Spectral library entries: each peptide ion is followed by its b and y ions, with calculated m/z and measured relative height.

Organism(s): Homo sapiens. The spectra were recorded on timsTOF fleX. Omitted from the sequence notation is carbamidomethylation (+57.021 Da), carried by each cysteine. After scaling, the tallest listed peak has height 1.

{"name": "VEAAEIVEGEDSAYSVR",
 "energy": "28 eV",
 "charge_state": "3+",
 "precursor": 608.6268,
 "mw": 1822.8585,
 "m_z": [300.155,361.219,492.225,500.235,524.283,556.746,595.320,606.281,613.319,662.823,682.352,712.388,797.379,798.381,841.430,898.452,926.421,983.443,1027.494,1112.485,1211.554],
 "int": [0.40,0.48,0.42,0.85,0.27,0.52,1.00,0.11,0.55,0.76,0.29,0.38,0.32,0.29,0.23,0.23,0.05,0.49,0.36,0.40,0.11],
 "label": ["b3","y3","y9++","b5","y4","y10++","y5","y11++","b6","y12++","y6","b7","y7","y15++","b8","b9","y8","y9","b10","y10","y11"]}

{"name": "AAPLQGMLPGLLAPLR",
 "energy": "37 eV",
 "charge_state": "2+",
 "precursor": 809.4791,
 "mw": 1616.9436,
 "m_z": [240.134,353.218,385.256,456.293,481.277,538.298,569.377,669.339,682.461,739.482,782.423,836.535,879.476,936.497,949.619,1049.581,1080.660,1137.681,1233.702,1265.740,1378.824,1475.877],
 "int": [0.20,0.09,0.30,0.24,0.33,0.19,0.15,0.21,0.15,0.33,0.83,1.00,0.16,0.10,0.42,0.08,0.10,0.29,0.12,0.03,0.11,0.06],
 "label": ["b3","b4","y3","y4","b5","b6","y5","b7","y6","y7","b8","y8","b9","b10","y9","b11","y10","y11","b13","y12","y13","y14"]}

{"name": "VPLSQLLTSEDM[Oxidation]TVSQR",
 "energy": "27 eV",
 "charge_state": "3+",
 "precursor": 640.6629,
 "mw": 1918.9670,
 "m_z": [390.210,426.698,489.278,525.303,534.735,585.259,590.326,638.387,737.361,751.471,852.388,852.519,939.551,1068.594,1183.620,1330.656,1431.704],
 "int": [0.39,0.35,1.00,0.44,0.39,0.53,0.53,0.18,0.38,0.35,0.44,0.33,0.20,0.07,0.31,0.40,0.30],
 "label": ["y3","y7++","y4","b5","y9++","y10++","y5","b6","y6","b7","y7","b8","b9","b10","b11","b12","b13"]}

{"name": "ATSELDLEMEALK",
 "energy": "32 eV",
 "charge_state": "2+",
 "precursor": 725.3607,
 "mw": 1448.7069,
 "m_z": [460.277,502.251,591.317,617.278,720.360,833.444,948.471,1061.555,1190.597],
 "int": [0.68,0.32,0.61,0.48,1.00,0.41,0.62,0.62,0.28],
 "label": ["y4","b5","y5","b6","y6","y7","y8","y9","y10"]}

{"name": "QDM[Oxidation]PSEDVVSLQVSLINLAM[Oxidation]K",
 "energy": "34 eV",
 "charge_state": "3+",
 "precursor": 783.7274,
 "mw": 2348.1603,
 "m_z": [478.269,575.213,592.312,818.480,819.283,905.512,918.351,1004.581,1017.419,1104.451,1132.639,1245.724,1332.755],
 "int": [0.70,1.00,0.92,0.62,0.51,0.78,0.40,0.56,0.52,0.46,0.27,0.42,0.48],
 "label": ["y4","b5","y5","y7","b7","y8","b8","y9","b9","b10","y10","y11","y12"]}